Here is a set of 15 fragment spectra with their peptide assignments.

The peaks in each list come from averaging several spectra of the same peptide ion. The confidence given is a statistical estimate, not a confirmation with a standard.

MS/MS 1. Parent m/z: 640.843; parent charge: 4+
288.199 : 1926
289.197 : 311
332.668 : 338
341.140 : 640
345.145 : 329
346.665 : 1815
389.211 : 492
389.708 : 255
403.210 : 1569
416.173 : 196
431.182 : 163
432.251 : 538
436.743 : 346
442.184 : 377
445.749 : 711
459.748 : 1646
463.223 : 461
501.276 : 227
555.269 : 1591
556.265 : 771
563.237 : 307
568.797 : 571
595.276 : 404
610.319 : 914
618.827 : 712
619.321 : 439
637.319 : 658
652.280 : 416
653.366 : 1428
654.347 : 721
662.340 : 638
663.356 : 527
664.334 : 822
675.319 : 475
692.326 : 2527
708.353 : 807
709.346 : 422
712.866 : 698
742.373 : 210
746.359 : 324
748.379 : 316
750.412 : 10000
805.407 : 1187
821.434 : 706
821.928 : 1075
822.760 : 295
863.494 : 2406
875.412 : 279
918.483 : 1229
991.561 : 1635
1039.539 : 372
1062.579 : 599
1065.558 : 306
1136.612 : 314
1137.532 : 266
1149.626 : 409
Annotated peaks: 288.199 = y2, 289.197 = y2 isotope, 341.140 = b4, 346.665 = b7(2+), 403.210 = b8(2+), 432.251 = y7(2+), 459.748 = b9(2+), 463.223 = int(PHID), 555.269 = b6, 556.265 = b6 isotope, 568.797 = b11(2+), 610.319 = b12-H2O(2+), 618.827 = y11(2+), 619.321 = b12(2+), 653.366 = y5, 662.340 = y12(2+), 664.334 = a7, 692.326 = b7, 712.866 = y13(2+), 748.379 = y14(2+), 750.412 = y6, 805.407 = b8, 821.928 = y15(2+), 863.494 = y7, 918.483 = b9, 991.561 = y8, 1062.579 = y9, 1065.558 = b10, 1136.612 = b11, 1149.626 = y10
Proposed peptide: PAGDITHLIFATSSSAQLPHIDLR, probability 99%
Theoretical neutral mass: 2559.3445 Da
Bond coverage: 16 of 23
Order taken from the database: P1-D4, I5-T6, H20-D22, L23-R24

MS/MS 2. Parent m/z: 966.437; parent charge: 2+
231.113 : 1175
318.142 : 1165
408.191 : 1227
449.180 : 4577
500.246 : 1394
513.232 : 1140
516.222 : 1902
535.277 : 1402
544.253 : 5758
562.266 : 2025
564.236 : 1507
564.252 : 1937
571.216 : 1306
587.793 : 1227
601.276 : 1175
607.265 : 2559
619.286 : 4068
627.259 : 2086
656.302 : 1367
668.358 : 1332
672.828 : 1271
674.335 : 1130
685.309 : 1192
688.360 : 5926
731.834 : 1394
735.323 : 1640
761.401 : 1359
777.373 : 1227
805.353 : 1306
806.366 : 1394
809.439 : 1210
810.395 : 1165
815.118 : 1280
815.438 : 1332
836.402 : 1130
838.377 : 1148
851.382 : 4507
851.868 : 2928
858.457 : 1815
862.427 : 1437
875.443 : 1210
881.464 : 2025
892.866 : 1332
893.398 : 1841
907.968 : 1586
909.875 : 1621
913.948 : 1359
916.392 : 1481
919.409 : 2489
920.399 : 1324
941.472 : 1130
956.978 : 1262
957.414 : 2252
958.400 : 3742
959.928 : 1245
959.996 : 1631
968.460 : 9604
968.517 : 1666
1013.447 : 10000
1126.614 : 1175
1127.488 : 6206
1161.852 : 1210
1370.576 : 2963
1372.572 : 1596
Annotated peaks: 231.113 = b2, 318.142 = int(VMS), 408.191 = int(PYF), 449.180 = b4, 544.253 = b5-H2O, 562.266 = b5, 564.252 = y9(2+), 601.276 = b6-H2O, 619.286 = b6, 735.323 = y6-H2O, 777.373 = a7, 805.353 = b7, 851.382 = y14(2+), 916.392 = y7, 919.409 = b8, 920.399 = b8 isotope, 957.414 = p-H2O(2+), 1013.447 = y8, 1127.488 = y9, 1370.576 = y11
Proposed peptide: MVMSIGWNPYFDNTEK, probability 90%
Theoretical neutral mass: 1930.8594 Da
Bond coverage: 7 of 15
Order taken from the database: M1-V2, M3-S4, Y10-K16

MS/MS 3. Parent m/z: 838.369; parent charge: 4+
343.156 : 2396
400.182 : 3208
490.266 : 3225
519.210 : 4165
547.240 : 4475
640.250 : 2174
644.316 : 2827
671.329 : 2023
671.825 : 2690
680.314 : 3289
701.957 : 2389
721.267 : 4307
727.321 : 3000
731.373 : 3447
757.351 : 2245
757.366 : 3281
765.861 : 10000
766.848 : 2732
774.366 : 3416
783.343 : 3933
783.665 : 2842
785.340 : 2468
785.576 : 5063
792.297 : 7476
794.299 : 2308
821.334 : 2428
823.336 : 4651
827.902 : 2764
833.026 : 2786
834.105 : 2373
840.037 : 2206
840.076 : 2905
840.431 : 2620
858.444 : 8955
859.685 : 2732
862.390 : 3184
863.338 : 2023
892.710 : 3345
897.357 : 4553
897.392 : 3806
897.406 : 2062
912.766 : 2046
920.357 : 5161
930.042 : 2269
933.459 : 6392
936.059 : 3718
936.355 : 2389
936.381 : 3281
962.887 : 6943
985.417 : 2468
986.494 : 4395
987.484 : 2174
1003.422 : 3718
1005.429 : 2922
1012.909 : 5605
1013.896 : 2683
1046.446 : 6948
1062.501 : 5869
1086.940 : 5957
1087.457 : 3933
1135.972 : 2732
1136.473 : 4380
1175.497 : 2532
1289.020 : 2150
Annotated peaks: 343.156 = b3, 400.182 = b4, 547.240 = b5, 680.314 = y5, 701.957 = y17(3+), 757.351 = b7-NH3, 774.366 = b7, 783.343 = y19(3+), 783.665 = y19(3+) isotope, 821.334 = y20(3+), 834.105 = p-NH3(4+), 859.685 = y21(3+), 892.710 = y22(3+), 936.381 = y15-NH3(2+), 985.417 = b9-H2O, 1003.422 = b9, 1046.446 = y26(3+), 1289.020 = y21(2+)
Proposed peptide: NVEGFQVDNPFTNMHEMMPSHLDFEEQK, probability 90%
Theoretical neutral mass: 3349.4478 Da
Bond coverage: 10 of 27
Order taken from the database: N1-V2, P10-F11, T12-D23, F24-K28

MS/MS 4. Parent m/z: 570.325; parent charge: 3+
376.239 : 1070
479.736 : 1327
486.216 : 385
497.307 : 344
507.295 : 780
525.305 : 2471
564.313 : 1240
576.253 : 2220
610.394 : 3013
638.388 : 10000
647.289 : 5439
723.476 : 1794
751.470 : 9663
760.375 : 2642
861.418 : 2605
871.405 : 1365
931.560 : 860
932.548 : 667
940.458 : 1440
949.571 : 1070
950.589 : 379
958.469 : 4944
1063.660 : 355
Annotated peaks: 376.239 = b7(2+), 479.736 = y9(2+), 497.307 = a5, 507.295 = b5-H2O, 525.305 = b5, 564.313 = p-H2O(3+), 576.253 = y5, 610.394 = a6, 638.388 = b6, 647.289 = y6, 723.476 = a7, 751.470 = b7, 760.375 = y7, 861.418 = y8, 931.560 = b9-H2O, 932.548 = b9-NH3, 940.458 = y9-H2O, 949.571 = b9, 950.589 = b9 isotope, 958.469 = y9
Proposed peptide: LRPGTILPTLAGEDQK, probability 90%
Theoretical neutral mass: 1707.9519 Da
Bond coverage: 7 of 15
Order taken from the database: L1-T5, G12-K16

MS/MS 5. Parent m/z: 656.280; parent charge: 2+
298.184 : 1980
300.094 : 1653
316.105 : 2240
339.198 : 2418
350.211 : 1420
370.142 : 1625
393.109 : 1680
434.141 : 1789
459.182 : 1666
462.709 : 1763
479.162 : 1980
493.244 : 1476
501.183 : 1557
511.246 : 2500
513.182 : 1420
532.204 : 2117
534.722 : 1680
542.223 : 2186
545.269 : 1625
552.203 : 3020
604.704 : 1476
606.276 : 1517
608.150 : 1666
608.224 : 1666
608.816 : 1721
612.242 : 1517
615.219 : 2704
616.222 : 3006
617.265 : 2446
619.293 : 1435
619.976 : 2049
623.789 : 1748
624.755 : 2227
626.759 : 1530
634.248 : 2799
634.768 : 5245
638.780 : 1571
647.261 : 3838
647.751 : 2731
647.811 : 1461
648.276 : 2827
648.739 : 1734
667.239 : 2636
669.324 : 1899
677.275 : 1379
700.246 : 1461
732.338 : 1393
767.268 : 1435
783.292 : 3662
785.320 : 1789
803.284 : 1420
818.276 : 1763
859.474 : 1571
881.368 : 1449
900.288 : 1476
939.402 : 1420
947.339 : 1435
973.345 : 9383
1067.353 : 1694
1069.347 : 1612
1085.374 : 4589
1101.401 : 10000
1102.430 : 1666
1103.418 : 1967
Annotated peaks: 316.105 = y2, 339.198 = b3, 493.244 = b5-H2O, 501.183 = y5, 511.246 = b5, 615.219 = y6, 647.261 = p-H2O(2+), 647.751 = p-NH3(2+), 939.402 = b9, 973.345 = y9, 1101.401 = y10
Proposed peptide: PIQGDWNGAGC[Carbamidomethyl]H, probability 99%
Theoretical neutral mass: 1310.5462 Da
Bond coverage: 7 of 11
Order taken from the database: P1-I2, G4-D5, G8-A9, C11-H12

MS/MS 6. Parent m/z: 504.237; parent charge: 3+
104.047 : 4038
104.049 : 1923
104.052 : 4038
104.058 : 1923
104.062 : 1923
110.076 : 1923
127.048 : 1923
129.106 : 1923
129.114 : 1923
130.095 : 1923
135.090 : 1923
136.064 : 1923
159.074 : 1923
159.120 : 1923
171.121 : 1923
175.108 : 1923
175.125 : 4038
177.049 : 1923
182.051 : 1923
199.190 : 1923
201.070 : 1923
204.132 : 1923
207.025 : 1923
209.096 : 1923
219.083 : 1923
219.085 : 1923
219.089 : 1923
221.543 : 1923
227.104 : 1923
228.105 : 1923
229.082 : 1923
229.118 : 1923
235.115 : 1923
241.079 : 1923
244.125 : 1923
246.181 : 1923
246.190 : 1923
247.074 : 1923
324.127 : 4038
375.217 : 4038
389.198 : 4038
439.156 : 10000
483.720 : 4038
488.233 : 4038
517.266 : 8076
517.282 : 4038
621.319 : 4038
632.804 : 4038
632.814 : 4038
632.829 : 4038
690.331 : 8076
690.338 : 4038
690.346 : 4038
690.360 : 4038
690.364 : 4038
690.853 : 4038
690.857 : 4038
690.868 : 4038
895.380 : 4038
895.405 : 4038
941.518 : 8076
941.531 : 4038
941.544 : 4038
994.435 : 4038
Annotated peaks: 104.052 = M immonium, 129.114 = R immonium, 175.125 = y1, 219.083 = a2, 247.074 = b2, 324.127 = int(GEH), 439.156 = int(DGEH), 517.266 = y5, 632.814 = y12(2+), 690.331 = y13(2+), 895.380 = b8, 941.518 = y9, 994.435 = b9
Proposed peptide: MDGEHPEVVAAAER, probability 90%
Theoretical neutral mass: 1509.6882 Da
Bond coverage: 6 of 13
Order taken from the database: G3-H5, P6-V8, A10-E13

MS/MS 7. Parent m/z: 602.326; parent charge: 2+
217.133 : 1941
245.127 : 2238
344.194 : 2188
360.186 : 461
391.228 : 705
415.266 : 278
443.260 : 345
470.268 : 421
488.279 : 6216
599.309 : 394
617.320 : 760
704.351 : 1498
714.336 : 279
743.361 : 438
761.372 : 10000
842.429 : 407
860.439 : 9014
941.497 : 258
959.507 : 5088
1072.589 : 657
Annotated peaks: 217.133 = a2, 245.127 = b2, 344.194 = b3, 391.228 = y3, 415.266 = a4, 443.260 = b4, 470.268 = y4-H2O, 488.279 = y4, 599.309 = y5-H2O, 617.320 = y5, 704.351 = y6, 743.361 = y7-H2O, 761.372 = y7, 842.429 = y8-H2O, 860.439 = y8, 941.497 = y9-H2O, 959.507 = y9, 1072.589 = y10
Proposed peptide: MLVVGSEPPFK, probability 99%
Theoretical neutral mass: 1202.6369 Da
Bond coverage: 8 of 10
Order taken from the database: P9-K11

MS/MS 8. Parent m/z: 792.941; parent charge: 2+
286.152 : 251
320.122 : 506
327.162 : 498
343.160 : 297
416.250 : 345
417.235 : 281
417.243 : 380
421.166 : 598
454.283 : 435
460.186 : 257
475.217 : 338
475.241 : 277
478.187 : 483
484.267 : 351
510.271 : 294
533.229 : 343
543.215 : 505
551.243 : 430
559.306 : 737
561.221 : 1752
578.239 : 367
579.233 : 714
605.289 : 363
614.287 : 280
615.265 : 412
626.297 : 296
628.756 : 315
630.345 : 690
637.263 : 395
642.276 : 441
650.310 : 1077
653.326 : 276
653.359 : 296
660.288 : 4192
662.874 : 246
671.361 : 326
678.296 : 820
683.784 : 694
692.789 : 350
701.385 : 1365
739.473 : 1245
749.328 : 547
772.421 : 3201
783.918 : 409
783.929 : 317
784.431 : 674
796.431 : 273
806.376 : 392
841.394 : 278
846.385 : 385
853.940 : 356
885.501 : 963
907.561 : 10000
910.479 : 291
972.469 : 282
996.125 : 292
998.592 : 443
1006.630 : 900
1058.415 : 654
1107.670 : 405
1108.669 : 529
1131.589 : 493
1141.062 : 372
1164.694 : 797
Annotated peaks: 320.122 = b3, 421.166 = b4, 454.283 = y8(2+), 478.187 = b5, 551.243 = a6, 561.221 = b6-H2O, 579.233 = b6, 650.310 = a7, 660.288 = b7-H2O, 678.296 = b7, 739.473 = y6, 783.929 = p-H2O(2+), 846.385 = b9, 907.561 = y8, 1006.630 = y9, 1107.670 = y10, 1108.669 = y10 isotope, 1164.694 = y11
Proposed peptide: N[Deamidated]GFTGTVPAPLLQLR, probability 99%
Theoretical neutral mass: 1583.8671 Da
Bond coverage: 6 of 14
Order taken from the database: N1-F3, P8-A9, P10-R15

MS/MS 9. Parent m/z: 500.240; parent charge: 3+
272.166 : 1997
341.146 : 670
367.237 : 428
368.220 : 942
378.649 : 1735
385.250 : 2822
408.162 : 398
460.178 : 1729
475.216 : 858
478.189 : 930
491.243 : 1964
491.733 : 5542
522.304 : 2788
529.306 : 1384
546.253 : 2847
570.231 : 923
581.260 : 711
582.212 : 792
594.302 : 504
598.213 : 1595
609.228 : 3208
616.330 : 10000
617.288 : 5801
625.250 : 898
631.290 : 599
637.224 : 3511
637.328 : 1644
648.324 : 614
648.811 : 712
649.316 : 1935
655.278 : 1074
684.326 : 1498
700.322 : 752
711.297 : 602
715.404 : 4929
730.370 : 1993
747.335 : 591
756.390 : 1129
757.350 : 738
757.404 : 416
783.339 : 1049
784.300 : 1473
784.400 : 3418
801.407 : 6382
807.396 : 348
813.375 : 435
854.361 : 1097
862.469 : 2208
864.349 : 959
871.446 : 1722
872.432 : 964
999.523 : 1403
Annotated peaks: 367.237 = y3-H2O, 368.220 = y3-NH3, 385.250 = y3, 529.306 = y5, 582.212 = int(HC[Carbamidomethyl]HF), 609.228 = a5, 616.330 = y6, 637.224 = b5, 648.811 = y11(2+), 684.326 = y12(2+), 715.404 = y7, 784.300 = b6, 862.469 = y8, 999.523 = y9
Proposed peptide: MAHC[Carbamidomethyl]HFVSGSPLR, probability 99%
Theoretical neutral mass: 1497.6969 Da
Bond coverage: 8 of 12
Order taken from the database: H3-C4, G9-S10, P11-R13

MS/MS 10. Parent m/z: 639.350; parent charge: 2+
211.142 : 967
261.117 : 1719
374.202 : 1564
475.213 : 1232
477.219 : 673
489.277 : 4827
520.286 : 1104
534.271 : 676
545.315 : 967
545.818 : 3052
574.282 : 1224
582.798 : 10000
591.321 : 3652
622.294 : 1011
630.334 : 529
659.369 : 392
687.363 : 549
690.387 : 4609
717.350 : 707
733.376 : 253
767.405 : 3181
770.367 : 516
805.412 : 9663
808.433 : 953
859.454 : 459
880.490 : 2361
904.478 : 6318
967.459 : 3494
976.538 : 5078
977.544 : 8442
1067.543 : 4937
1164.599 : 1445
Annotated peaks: 211.142 = b2, 261.117 = int(PY), 374.202 = b3, 475.213 = int(PYVD), 520.286 = y4, 534.271 = y9(2+), 574.282 = int(PYVDV), 582.798 = y10(2+), 591.321 = y5, 630.334 = p-H2O(2+), 659.369 = a6, 687.363 = b6, 690.387 = y6, 805.412 = y7, 859.454 = b8, 904.478 = y8, 1067.543 = y9, 1164.599 = y10
Proposed peptide: LPYVDVATMIR, probability 99%
Theoretical neutral mass: 1276.6849 Da
Bond coverage: 8 of 10
Order taken from the database: M9-R11

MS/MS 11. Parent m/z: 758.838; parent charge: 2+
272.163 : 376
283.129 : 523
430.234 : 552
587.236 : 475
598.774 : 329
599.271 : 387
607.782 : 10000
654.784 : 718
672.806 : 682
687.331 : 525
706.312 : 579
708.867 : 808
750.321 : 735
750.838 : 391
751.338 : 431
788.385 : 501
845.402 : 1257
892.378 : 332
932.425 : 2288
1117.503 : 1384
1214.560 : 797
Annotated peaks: 272.163 = y2, 430.234 = y4, 598.774 = y12-H2O(2+), 599.271 = y12-NH3(2+), 607.782 = y12(2+), 687.331 = y6, 750.321 = p-NH3(2+), 788.385 = y7, 845.402 = y8, 932.425 = y9, 1117.503 = y11, 1214.560 = y12
Proposed peptide: [Acetyl]-MEPGQSGTEQASPR, probability 99%
Theoretical neutral mass: 1515.6624 Da
Bond coverage: 8 of 13
Order taken from the database: M1-E2, G4-Q5, E9-Q10, A11-S12, P13-R14

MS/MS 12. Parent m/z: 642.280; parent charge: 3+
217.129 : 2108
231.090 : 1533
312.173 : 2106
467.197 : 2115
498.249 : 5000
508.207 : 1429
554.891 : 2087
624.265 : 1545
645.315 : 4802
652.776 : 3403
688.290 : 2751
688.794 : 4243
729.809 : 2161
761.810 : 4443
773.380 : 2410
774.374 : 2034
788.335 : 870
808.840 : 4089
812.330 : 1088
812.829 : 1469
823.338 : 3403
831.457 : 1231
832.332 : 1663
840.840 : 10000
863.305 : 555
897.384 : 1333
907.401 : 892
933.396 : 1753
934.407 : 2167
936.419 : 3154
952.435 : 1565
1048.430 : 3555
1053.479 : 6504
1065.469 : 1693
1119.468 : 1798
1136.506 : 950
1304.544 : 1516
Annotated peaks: 217.129 = a2, 312.173 = y2, 467.197 = y6(2+), 498.249 = y3, 624.265 = y10(2+), 645.315 = y4, 652.776 = y11(2+), 688.290 = y12(2+), 688.794 = y12(2+) isotope, 729.809 = y13-CH4SO(2+), 761.810 = y13(2+), 773.380 = y5, 774.374 = y5 isotope, 788.335 = b9-H2O, 808.840 = y15-CH4SO(2+), 812.330 = y14(2+), 812.829 = y14(2+) isotope, 832.332 = y15-NH3(2+), 840.840 = y15(2+), 897.384 = y16(2+), 933.396 = y6, 1048.430 = y7, 1119.468 = y8, 1304.544 = y11
Proposed peptide: MLGTM[Oxidation]AGGAADC[Carbamidomethyl]QFWHR, probability 99%
Theoretical neutral mass: 1923.8178 Da
Bond coverage: 14 of 16
Order taken from the database: G8-A9, H16-R17

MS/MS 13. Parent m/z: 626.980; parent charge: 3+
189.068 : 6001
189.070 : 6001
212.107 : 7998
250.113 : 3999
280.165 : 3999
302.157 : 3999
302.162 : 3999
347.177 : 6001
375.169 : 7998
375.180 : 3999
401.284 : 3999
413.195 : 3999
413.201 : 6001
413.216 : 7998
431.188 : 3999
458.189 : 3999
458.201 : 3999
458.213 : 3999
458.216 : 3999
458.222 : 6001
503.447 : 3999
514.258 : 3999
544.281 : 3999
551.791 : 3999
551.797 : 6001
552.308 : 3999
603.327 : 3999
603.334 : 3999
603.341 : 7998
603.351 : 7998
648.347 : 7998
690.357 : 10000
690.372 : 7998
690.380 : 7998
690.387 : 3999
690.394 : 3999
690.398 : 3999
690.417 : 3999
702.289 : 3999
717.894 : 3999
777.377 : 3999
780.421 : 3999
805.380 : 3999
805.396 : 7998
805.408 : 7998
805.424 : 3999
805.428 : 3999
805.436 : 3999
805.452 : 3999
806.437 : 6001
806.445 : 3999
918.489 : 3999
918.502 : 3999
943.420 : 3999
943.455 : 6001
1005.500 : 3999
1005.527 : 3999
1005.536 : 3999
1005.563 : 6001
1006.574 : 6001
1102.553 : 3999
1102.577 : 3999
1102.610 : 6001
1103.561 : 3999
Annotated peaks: 189.070 = b2, 302.157 = b3, 401.284 = y3, 551.791 = y10(2+), 603.341 = y5, 690.380 = y6, 805.408 = y7, 918.489 = y8, 943.420 = b10-H2O, 1005.527 = y9, 1102.577 = y10
Proposed peptide: MGLPGGYTPSLDSSDLLR, probability 99%
Theoretical neutral mass: 1877.9193 Da
Bond coverage: 9 of 17
Order taken from the database: M1-G2, P4-T8, S14-D15, L16-R18

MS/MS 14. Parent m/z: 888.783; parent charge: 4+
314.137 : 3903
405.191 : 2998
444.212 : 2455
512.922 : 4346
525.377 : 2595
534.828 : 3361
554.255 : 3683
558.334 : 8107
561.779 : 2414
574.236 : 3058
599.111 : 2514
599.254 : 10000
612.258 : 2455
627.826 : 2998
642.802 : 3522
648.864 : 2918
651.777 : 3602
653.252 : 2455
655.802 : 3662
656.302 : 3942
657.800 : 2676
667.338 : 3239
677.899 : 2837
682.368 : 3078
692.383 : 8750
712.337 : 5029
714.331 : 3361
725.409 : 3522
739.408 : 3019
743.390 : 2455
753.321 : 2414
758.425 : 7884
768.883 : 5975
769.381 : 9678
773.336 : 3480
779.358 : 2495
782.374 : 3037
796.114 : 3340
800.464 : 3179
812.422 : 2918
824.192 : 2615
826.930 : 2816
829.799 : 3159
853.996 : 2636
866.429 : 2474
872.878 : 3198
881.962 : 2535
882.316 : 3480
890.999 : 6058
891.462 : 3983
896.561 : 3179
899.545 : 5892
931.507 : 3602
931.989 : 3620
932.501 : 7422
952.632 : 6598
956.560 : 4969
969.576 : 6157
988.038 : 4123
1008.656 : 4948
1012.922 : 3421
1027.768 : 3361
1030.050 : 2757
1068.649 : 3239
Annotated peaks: 512.922 = b12(3+), 534.828 = y9(2+), 558.334 = y4, 599.254 = b9(2+), 655.802 = b10(2+), 656.302 = b10(2+) isotope, 712.337 = b11(2+), 768.883 = b12(2+), 769.381 = b12(2+) isotope, 881.962 = b14(2+), 931.507 = b15(2+), 969.576 = y8, 988.038 = b16(2+), 1008.656 = y18(2+), 1068.649 = y9
Proposed peptide: NSRKWMC[Carbamidomethyl]YAIIILLVIVVVIVVAVIQPWKK, probability 90%
Theoretical neutral mass: 3551.1016 Da
Bond coverage: 10 of 29
Order taken from the database: N1-A9, V17-V21, A23-Q26, P27-K30

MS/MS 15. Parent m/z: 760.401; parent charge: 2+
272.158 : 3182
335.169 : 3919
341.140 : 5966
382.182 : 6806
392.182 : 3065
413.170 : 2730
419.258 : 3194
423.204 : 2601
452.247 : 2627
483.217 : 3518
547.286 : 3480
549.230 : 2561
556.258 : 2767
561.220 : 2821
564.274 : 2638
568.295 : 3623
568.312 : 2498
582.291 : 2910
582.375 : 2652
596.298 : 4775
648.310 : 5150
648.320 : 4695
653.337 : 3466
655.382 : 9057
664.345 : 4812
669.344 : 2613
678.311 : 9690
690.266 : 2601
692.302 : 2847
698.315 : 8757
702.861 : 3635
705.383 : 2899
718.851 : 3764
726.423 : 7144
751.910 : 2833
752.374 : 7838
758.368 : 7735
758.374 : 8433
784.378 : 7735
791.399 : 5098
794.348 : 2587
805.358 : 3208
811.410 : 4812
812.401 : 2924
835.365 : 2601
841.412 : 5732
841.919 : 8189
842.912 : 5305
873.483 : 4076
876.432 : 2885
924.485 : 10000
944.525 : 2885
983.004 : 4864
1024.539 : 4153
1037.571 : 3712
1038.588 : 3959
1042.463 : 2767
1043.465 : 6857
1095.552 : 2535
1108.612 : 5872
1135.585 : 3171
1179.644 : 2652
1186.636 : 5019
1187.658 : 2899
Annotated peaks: 341.140 = b3, 483.217 = b5, 568.312 = a6, 596.298 = b6, 698.315 = y5, 702.861 = y12-H2O(2+), 811.410 = y6, 812.401 = y6 isotope, 924.485 = y7, 1037.571 = y8, 1038.588 = y8 isotope, 1108.612 = y9, 1179.644 = y10
Proposed peptide: PQDAALLIQMTYR, probability 99%
Theoretical neutral mass: 1518.7864 Da
Bond coverage: 6 of 12
Order taken from the database: P1-D3, Q9-R13

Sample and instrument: The sample was obtained from Zea mays. The method of fragmentation was CID.